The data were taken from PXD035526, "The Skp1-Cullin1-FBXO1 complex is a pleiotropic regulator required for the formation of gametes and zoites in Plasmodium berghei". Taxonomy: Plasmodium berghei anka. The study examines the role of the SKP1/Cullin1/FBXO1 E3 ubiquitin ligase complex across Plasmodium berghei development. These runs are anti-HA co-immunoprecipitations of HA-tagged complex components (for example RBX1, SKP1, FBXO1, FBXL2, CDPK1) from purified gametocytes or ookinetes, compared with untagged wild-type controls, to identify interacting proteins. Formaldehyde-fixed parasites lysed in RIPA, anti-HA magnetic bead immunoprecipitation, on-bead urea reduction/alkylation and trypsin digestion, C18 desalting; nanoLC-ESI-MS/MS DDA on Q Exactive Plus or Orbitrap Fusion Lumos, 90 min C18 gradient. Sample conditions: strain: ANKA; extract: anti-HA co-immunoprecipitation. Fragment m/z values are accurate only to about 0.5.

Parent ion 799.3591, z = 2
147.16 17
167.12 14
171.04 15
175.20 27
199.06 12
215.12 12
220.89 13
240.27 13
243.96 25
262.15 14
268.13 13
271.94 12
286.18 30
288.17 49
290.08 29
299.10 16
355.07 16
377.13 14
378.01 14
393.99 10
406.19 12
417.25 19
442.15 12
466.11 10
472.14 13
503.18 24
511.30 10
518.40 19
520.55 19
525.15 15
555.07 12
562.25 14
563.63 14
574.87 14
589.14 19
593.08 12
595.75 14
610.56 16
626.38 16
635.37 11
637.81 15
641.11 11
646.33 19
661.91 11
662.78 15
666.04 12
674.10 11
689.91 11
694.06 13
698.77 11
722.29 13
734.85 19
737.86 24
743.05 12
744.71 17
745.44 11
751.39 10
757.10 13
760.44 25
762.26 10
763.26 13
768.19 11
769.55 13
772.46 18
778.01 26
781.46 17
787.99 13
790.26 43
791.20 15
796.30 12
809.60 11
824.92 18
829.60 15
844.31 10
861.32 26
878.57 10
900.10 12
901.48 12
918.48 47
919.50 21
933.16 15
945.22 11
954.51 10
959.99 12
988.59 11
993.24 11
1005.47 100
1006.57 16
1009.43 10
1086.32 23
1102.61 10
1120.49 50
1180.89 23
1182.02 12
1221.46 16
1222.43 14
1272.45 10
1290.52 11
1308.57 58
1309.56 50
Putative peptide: EC(cam)STDSGTNKTEIR
Estimated confidence: 99%
Other possibilities: none
Mass error: -0.8 ppm; Order not shown by the fragments: none
Identified fragments: 175.20 is y(1), 262.15 is a(2), 288.17 is y(2), 290.08 is b(2), 377.13 is b(3), 417.25 is y(3), 518.40 is y(4), 593.08 is b(5), 646.33 is y(5), 734.85 is y(13)^2, 760.44 is y(6), 790.26 is prec-18^2, 861.32 is y(7), 901.48 is y(8)-17, 918.48 is y(8), 919.50 is y(8) M+1, 1005.47 is y(9), 1006.57 is y(9) M+1, 1120.49 is y(10), 1221.46 is y(11), 1222.43 is y(11) M+1, 1308.57 is y(12), 1309.56 is y(12) M+1